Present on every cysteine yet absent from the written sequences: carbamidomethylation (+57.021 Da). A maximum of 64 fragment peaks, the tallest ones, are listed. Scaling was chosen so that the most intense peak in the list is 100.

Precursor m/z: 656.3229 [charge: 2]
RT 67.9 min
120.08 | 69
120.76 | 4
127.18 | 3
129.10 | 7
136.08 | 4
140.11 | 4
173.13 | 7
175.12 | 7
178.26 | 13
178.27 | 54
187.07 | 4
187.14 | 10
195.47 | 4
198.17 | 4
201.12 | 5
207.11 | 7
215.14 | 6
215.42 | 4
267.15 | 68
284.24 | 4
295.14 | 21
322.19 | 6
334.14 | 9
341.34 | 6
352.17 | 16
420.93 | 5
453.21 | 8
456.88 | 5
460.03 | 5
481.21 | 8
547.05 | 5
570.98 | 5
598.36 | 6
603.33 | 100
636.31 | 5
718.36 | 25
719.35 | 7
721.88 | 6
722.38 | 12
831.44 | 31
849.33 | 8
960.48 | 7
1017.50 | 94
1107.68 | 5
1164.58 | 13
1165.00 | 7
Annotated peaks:
120.08: immonium F
173.13: int(SL-28)
175.12: y1
187.07: int(GE)
201.12: int(SL)
267.15: a2
295.14: b2
334.14: int(FGE)
352.17: b3
453.21: a4
481.21: b4
603.33: y5
718.36: y6
831.44: y7
960.48: y8
1017.50: y9
1164.58: y10
Proposed sequence: FFGEIDPSLMR
Certainty: 0.99
Calculated mass: 1310.6329 Da; Bond coverage: 7 of 10; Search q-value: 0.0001; Protein: Calcium voltage-gated channel auxiliary subunit alpha2delta 1 (CACNA2D1, A0A8I5NNI7); Residues: 874-884; Measured neutral mass: 1310.631 Da

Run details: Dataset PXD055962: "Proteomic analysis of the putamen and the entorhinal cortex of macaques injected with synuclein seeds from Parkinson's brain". Experimental condition: organism: Papio (baboon). Proteolysis: trypsin. The peptide ions were fragmented by HCD; the mass spectrometer was Orbitrap Fusion Lumos.